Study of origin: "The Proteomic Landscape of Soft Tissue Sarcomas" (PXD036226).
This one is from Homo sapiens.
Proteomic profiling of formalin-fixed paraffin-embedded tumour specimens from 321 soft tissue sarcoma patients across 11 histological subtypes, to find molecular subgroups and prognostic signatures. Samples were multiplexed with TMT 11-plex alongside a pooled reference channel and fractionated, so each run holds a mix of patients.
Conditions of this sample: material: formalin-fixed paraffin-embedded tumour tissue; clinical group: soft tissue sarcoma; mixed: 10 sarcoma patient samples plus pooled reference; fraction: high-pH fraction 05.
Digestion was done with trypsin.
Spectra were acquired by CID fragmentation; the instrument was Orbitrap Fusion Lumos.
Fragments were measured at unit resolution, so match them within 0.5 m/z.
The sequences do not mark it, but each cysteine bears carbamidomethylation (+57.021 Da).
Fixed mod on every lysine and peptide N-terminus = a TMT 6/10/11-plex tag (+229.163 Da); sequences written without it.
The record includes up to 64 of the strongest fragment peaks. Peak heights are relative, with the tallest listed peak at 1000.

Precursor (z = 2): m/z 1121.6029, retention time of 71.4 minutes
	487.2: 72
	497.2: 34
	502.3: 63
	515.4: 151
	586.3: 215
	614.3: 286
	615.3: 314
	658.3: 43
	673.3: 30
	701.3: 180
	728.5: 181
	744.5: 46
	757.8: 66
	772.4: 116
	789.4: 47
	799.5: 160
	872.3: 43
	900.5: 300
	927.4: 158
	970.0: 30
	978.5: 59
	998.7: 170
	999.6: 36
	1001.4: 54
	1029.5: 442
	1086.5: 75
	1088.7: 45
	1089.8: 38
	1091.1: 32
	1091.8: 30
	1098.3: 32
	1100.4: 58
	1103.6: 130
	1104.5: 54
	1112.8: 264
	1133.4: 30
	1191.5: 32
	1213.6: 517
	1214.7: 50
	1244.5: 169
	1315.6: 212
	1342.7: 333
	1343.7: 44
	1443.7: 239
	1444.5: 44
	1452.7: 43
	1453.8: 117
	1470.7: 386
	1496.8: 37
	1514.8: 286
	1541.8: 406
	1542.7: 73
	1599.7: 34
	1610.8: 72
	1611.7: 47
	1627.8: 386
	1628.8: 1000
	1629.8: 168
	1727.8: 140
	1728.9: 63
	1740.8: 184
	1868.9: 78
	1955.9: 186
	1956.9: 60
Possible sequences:
1. GPMVSAQESQAQAILQQAR: 99%
Mods: only the fixed ones; Elemental formula: C91[13C]4H161N28[15N]O31S; Calculated monoisotopic mass: 2241.1739 Da; Explained intensity: 90%; Bond coverage: 14 of 18; Organism: Homo sapiens; Measured neutral mass: 2241.191 Da; Order not fixed by the main ion series: P2-M3, S9-Q10, Q17-R19
Ion assignments: 487.2 is a(3); 497.2 is b(3)-H2O; 502.3 is y(4); 515.4 is b(3); 586.3 is a(4); 614.3 is b(4); 615.3 is y(5); 673.3 is a(5); 701.3 is b(5); 728.5 is y(6); 744.5 is a(6); 772.4 is b(6); 799.5 is y(7); 900.5 is b(7); 927.4 is y(8); 978.5 is y(18)++; 998.7 is y(9); 999.6 is y(9) 13C; 1001.4 is a(8); 1029.5 is b(8); 1112.8 is precursor-H2O++; 1213.6 is y(11); 1214.7 is y(11) 13C; 1244.5 is b(10); 1315.6 is b(11); 1342.7 is y(12); 1343.7 is y(12) 13C; 1443.7 is b(12); 1444.5 is b(12) 13C; 1452.7 is y(13)-H2O; 1453.8 is y(13)-NH3; 1470.7 is y(13); 1496.8 is b(13)-H2O; 1514.8 is b(13); 1541.8 is y(14); 1542.7 is y(14) 13C; 1599.7 is a(14); 1627.8 is b(14); 1628.8 is y(15); 1629.8 is y(15) 13C; 1727.8 is y(16); 1728.9 is y(16) 13C; 1740.8 is b(15); 1868.9 is b(16); 1955.9 is y(18); 1956.9 is y(18) 13C